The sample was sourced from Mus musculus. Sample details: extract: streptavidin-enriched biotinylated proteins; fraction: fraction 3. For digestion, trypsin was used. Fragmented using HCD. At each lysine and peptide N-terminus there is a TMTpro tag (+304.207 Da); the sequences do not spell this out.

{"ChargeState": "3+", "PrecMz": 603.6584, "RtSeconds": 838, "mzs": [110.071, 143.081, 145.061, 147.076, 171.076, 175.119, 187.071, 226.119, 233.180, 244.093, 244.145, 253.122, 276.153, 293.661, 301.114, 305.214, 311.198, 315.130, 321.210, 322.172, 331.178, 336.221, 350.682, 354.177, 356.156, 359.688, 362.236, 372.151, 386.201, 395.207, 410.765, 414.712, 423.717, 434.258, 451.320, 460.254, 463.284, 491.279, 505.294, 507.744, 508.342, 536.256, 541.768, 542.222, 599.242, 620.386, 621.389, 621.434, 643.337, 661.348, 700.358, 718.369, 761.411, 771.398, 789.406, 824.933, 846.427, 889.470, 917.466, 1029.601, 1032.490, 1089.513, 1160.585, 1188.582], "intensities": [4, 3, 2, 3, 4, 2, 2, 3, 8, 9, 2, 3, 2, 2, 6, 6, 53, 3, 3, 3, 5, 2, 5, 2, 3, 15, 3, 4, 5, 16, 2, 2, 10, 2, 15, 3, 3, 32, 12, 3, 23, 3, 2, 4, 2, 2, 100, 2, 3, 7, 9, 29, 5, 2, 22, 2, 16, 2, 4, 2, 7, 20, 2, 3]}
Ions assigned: 451.32 = y1 | 508.34 = y2 | 621.39 = y3 | 311.20 = y3++ | 362.24 = b1 | 491.28 = b2 | 661.35 = b4 | 718.37 = b5 | 789.41 = b6 | 846.43 = b7 | 917.47 = b8 | 1032.49 = b9 | 1089.51 = b10 | 1188.58 = b11 | 643.34 = b4-H2O | 700.36 = b5-H2O | 771.40 = b6-H2O | 463.28 = a2 | 761.41 = a6 | 889.47 = a8 | 1160.59 = a11 | 143.08 = internal P[+15.9949]G-CO | 171.08 = internal P[+15.9949]G | 187.07 = internal AD | 244.09 = internal GAD | 301.11 = internal GADG | 315.13 = internal AGAD | 356.16 = internal P[+15.9949]GGAG | 305.21 = cleaved tag
Best match: GEP[+15.9949]GGAGADGVP[+15.9949]GK
Estimated confidence: 0.75
Precursor neutral mass: 1807.953 Da